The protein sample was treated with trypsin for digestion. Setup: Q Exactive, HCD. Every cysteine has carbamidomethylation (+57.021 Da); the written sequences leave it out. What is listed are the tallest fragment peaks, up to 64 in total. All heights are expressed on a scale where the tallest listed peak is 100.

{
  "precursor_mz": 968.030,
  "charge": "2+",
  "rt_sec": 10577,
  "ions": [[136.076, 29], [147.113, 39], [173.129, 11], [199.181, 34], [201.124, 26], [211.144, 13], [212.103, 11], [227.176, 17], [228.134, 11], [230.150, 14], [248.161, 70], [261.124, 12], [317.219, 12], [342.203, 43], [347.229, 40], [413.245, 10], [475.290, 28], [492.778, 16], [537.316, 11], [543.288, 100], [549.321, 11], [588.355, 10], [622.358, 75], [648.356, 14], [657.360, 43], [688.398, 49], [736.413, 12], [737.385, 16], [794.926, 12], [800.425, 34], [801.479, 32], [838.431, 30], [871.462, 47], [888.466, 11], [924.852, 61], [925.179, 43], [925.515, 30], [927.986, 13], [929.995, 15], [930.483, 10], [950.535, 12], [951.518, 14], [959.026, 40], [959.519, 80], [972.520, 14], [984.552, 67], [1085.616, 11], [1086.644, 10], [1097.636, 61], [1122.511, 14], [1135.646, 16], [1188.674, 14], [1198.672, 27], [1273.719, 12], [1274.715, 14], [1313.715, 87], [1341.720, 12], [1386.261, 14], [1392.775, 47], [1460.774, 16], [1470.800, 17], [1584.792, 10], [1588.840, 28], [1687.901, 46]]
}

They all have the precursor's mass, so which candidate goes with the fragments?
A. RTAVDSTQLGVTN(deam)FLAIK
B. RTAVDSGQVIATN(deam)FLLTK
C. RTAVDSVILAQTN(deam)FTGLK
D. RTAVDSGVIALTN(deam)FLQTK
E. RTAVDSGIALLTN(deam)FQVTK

(E)
Matched fragment ions of the b and y series: 5 for A, 6 for B, 5 for C, 5 for D and 24 for E.

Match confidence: 99%
Ion assignments: y(1)+ = 147.113, y(2)+ = 248.161, y(3)+ = 347.229, y(4)+ = 475.290, y(5)+ = 622.358, y(6)+ = 737.385, y(7)+ = 838.431, y(8)+ = 951.518, y(10)+ = 1135.646, y(13)+ = 1392.775, b(5)+ = 543.288, b(8)+ = 800.425, b(9)+ = 871.462, b(10)+ = 984.552, b(10)++ = 492.778, b(11)+ = 1097.636, b(11)++ = 549.321, b(12)+ = 1198.672, b(13)+ = 1313.715, b(13)++ = 657.360, b(14)+ = 1460.774, b(15)+ = 1588.840, b(15)++ = 794.926, b(16)+ = 1687.901, y(2)-H2O+ = 230.150, b(13)-H2O++ = 648.356, precursor-H2O++ = 959.026, precursor-NH3++ = 959.519, int(VT-CO) = 173.129, int(LL-CO) = 199.181, int(VT) = 201.124, int(LL) = 227.176, int(QV) = 228.134